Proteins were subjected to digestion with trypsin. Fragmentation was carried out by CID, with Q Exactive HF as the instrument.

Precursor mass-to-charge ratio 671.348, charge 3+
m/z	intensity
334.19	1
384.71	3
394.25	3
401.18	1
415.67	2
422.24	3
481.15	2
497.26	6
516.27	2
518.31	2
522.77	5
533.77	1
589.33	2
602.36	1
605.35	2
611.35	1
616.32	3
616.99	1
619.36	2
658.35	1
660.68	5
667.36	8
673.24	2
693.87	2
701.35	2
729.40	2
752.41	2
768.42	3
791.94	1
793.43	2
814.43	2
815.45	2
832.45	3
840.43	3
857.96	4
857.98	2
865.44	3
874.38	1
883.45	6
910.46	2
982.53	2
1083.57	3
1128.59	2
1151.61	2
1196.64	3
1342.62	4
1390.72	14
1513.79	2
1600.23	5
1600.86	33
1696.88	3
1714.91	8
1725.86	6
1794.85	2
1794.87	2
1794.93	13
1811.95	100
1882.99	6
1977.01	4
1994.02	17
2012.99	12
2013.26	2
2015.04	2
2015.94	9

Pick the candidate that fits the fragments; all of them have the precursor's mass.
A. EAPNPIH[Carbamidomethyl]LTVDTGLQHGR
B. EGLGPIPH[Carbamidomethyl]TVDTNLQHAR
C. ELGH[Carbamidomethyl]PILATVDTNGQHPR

A, EAPNPIH[Carbamidomethyl]LTVDTGLQHGR. Matches among the b and y ions: 15 for A, 1 for B and 1 for C.

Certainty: highly likely, 90%
Interpreted peaks:
y6++	334.19
y7++	384.71
int PNPI	422.24
y4	497.26
int PIH[Carbamidomethyl]L	518.31
y10-NH3++	533.77
int PIH[Carbamidomethyl]LT	619.36
y6	667.36
int PNPIH[Carbamidomethyl]L	729.40
y13++	752.41
y7	768.42
y15++	857.96
y8-H2O	865.44
y8	883.45
b17-H2O++	910.46
y10	1083.57
y11	1196.64
y12	1390.72
y14	1600.86
y15-H2O	1696.88
y15	1714.91
y16-NH3	1794.93
y16	1811.95
y17	1882.99